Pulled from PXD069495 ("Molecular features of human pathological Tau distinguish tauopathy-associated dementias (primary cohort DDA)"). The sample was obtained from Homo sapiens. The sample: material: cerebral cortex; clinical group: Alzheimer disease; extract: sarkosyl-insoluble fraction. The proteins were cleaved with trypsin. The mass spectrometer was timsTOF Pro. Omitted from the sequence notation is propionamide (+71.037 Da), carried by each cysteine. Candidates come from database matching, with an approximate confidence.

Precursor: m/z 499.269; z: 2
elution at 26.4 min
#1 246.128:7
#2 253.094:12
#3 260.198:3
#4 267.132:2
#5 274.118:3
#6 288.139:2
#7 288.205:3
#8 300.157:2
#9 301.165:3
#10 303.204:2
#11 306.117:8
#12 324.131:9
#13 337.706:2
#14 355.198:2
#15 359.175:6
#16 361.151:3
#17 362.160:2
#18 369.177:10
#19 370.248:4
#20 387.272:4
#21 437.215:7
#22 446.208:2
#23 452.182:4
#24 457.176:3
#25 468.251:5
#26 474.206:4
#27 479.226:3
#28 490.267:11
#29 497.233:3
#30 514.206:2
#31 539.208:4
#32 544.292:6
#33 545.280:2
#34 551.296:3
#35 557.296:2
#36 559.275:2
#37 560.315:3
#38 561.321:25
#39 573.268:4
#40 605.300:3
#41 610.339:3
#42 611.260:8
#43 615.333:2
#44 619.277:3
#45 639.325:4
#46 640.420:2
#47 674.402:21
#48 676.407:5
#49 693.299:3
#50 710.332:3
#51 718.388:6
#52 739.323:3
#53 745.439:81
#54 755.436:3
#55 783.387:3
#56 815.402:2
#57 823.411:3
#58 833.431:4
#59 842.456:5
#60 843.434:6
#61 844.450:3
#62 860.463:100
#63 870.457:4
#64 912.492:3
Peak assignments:
y_7	860.46
y_6	745.44
y_4	561.32
y_5	674.40
b_2	253.09
p-H2O++	490.27
b_3	324.13
b_3-H2O	306.12
b_5	611.26
b_4	437.22
ALC internal	359.18
y_7-NH3	843.43
y_4-NH3	544.29
y_7-H2O	842.46
DALC internal	474.21
y_3-NH3	370.25
y_3	387.27
y_2	288.21
b_6	710.33
b_7	823.41
LC internal	288.14
DAL internal	300.16
y_5++	337.71
Peptide: HDALCVIR
Confidence: very high, 99%
Other candidates: none found
Chemical formula: C42H72N14O12S
Calculated mass: 996.5175 Da
Backbone bonds with an ion: 7 of 7
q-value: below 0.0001
Order taken from the database: none